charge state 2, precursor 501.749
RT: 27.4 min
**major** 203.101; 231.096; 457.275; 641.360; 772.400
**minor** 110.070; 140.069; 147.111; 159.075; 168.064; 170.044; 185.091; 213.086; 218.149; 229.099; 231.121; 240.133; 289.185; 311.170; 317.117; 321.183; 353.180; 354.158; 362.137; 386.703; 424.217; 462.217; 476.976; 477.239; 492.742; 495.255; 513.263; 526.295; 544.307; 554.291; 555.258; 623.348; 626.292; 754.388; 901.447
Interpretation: TEMPSPAAAK (99%)
PTMs: none; Chemical formula: C42H71N11O15S; Intensity explained: 94%; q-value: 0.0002; Precursor neutral mass: 1001.483 Da; Stretches of unproven order: P6-A7
Marked peaks:
- y1+, 147.111
- y2+, 218.149
- y3+, 289.185
- y5+, 457.275
- y6+, 544.307
- y7+, 641.360
- y7++, 321.183
- y8+, 772.400
- y8++, 386.703
- y9+, 901.447
- b2+, 231.096
- b3+, 362.137
- y6-H2O+, 526.295
- y7-H2O+, 623.348
- y8-H2O+, 754.388
- b2-H2O+, 213.086
- a2+, 203.101
- prec-H2O++, 492.742
- internal PS, 185.091
- internal MP, 229.099
- internal PAA, 240.133
- internal PAAA, 311.170
- internal PSPA, 353.180
- internal PSPAA, 424.217
- internal PSPAAA, 495.255

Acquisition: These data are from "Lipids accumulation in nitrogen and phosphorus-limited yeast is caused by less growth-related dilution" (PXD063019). The study covers Yarrowia lipolytica and Rhodotorula toruloides. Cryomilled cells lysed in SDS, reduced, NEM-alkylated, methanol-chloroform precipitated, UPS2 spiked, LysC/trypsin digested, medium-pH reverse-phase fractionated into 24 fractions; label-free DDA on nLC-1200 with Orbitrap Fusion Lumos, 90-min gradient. Sample conditions: strain: IFO0880; material: cells; method: label-free data-dependent acquisition, Orbitrap Fusion Lumos. Enzyme used for proteolysis: trypsin. Fragmentation by HCD.